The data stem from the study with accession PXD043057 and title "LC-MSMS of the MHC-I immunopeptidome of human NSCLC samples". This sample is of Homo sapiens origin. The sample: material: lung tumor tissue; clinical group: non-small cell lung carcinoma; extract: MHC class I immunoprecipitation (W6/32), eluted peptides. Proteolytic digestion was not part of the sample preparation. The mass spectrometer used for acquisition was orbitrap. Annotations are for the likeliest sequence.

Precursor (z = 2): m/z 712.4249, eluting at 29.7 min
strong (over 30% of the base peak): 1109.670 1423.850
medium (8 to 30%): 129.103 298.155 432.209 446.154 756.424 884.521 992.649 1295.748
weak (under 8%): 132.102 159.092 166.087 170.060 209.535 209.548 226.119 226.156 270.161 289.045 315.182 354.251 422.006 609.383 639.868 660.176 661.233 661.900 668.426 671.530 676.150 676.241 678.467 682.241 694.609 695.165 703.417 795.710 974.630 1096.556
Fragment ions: 432.21 [y4] | 756.42 [y7 +PKV] | 884.52 [y8 +K] | 1109.67 [y10 +PK] | 1295.75 [y11 +W] | 315.18 [b2 +KW] | 668.43 [b5 +PKK] | 992.65 [b8 +PKV] | 609.38 [b10^2 +PQ] | 639.87 [y11-NH3^2] | 298.16 [b2-NH3] | 974.63 [b8-H2O] | 703.42 [parent-H2O^2] | 1423.85 [parent] | 226.12 [int. PQ] | 226.16 [int. PK] | 354.25 [int. PKK] | 678.47 [int. PKKPKV] | 159.09 [immonium W]
Ranked matches:
1. KWPKKPKVPQST [99%]
Mods: none
Chemical formula: C67H110N18O16
Precursor mass error: +0.4 ppm
Backbone bonds with an ion: 6 of 11
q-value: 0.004
From protein: Ribosomal L1 domain-containing protein 1 (RSL1D1, O76021)
Organism: Homo sapiens
Measured neutral mass: 1422.835 Da
Order not shown by the fragments: P3-K4, P6-V8, P9-Q10, S11-T12